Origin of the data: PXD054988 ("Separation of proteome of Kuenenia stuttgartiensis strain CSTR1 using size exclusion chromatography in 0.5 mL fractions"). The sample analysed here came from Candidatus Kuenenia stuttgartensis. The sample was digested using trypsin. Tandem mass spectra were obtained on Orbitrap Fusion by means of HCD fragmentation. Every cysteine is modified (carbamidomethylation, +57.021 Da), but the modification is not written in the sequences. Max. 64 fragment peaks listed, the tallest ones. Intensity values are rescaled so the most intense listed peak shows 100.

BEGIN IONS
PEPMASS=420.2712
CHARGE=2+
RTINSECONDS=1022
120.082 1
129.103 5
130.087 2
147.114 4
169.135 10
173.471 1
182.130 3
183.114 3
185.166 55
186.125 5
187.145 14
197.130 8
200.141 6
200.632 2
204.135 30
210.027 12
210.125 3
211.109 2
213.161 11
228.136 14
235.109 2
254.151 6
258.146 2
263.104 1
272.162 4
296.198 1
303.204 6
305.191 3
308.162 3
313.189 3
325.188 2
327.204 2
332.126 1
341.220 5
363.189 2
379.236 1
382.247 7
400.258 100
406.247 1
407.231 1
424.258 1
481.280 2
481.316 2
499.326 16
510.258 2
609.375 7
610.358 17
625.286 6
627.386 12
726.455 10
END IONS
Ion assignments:
147.114: y1 +K
204.135: y2 +G
303.204: y3 +V
400.258: y4 +P
200.632: y4++
499.326: y5 +V
627.386: y6 +Q
726.455: y7 +V
213.161: b2 +IV
341.220: b3 +Q
129.103: y1-H2O
130.087: y1-NH3
186.125: y2-H2O
382.247: y4-H2O
610.358: y6-NH3
185.166: a2
169.135: int(VP-CO)
197.130: int(VP)
200.141: int(VQ-CO)
228.136: int(VQ)
254.151: int(PVG)
296.198: int(VPV)
325.188: int(QVP)
327.204: int(VQV)
424.258: int(VQVP)
Likeliest peptide: IVQVPVGK, very strong
Modified residues: none; Precursor mass error: +0.2 ppm; Bond coverage: 7 of 7; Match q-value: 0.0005; Protein: ATP synthase subunit alpha (atpA, Q1Q3H2); Taxon: Kuenenia stuttgartiensis; Measured neutral mass: 838.528 Da